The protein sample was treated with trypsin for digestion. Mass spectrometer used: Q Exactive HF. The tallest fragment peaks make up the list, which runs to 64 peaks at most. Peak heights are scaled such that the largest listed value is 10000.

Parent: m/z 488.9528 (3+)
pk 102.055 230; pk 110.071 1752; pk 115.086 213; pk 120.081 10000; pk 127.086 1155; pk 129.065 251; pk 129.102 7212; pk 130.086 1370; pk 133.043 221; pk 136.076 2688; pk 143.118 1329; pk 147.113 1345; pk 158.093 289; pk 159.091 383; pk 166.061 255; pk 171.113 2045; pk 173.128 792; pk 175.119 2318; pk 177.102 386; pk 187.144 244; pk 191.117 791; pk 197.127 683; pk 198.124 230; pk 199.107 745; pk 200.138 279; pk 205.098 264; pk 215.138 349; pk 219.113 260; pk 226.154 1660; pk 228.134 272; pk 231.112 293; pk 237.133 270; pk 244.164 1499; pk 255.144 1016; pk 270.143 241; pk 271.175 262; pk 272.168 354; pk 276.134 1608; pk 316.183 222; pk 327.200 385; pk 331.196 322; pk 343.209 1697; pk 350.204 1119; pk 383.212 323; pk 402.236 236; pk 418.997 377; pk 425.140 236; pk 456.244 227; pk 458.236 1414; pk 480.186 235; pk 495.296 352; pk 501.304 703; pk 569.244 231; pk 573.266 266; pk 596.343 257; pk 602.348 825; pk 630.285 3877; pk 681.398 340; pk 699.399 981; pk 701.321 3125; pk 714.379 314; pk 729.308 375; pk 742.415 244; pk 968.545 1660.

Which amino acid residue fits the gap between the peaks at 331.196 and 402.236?
With a residue mass of 71.037, alanine (A) matches the gap of 71.040.

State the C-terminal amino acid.
K (lysine).

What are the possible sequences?
VATPKPATPTVASPK
Confidence: very high

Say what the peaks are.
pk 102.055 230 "unassigned"; pk 110.071 1752 "unassigned"; pk 115.086 213 "unassigned"; pk 120.081 10000 "unassigned"; pk 127.086 1155 "unassigned"; pk 129.065 251 "unassigned"; pk 129.102 7212 "y1-H2O"; pk 130.086 1370 "y1-NH3"; pk 133.043 221 "unassigned"; pk 136.076 2688 "unassigned"; pk 143.118 1329 "a2"; pk 147.113 1345 "y1"; pk 158.093 289 "unassigned"; pk 159.091 383 "unassigned"; pk 166.061 255 "unassigned"; pk 171.113 2045 "b2"; pk 173.128 792 "unassigned"; pk 175.119 2318 "unassigned"; pk 177.102 386 "unassigned"; pk 187.144 244 "unassigned"; pk 191.117 791 "unassigned"; pk 197.127 683 "unassigned"; pk 198.124 230 "unassigned"; pk 199.107 745 "unassigned"; pk 200.138 279 "unassigned"; pk 205.098 264 "unassigned"; pk 215.138 349 "unassigned"; pk 219.113 260 "unassigned"; pk 226.154 1660 "y2-H2O"; pk 228.134 272 "unassigned"; pk 231.112 293 "unassigned"; pk 237.133 270 "unassigned"; pk 244.164 1499 "y2"; pk 255.144 1016 "unassigned"; pk 270.143 241 "internal ATP"; pk 271.175 262 "unassigned"; pk 272.168 354 "unassigned"; pk 276.134 1608 "unassigned"; pk 316.183 222 "unassigned"; pk 327.200 385 "internal TPK"; pk 331.196 322 "y3"; pk 343.209 1697 "unassigned"; pk 350.204 1119 "y7^2"; pk 383.212 323 "unassigned"; pk 402.236 236 "y4"; pk 418.997 377 "unassigned"; pk 425.140 236 "unassigned"; pk 456.244 227 "internal PTVAS"; pk 458.236 1414 "unassigned"; pk 480.186 235 "unassigned"; pk 495.296 352 "unassigned"; pk 501.304 703 "y5"; pk 569.244 231 "unassigned"; pk 573.266 266 "unassigned"; pk 596.343 257 "unassigned"; pk 602.348 825 "y6"; pk 630.285 3877 "unassigned"; pk 681.398 340 "y7-H2O"; pk 699.399 981 "y7"; pk 701.321 3125 "unassigned"; pk 714.379 314 "unassigned"; pk 729.308 375 "unassigned"; pk 742.415 244 "unassigned"; pk 968.545 1660 "y10".

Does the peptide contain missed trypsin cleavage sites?
Missed sites: 0.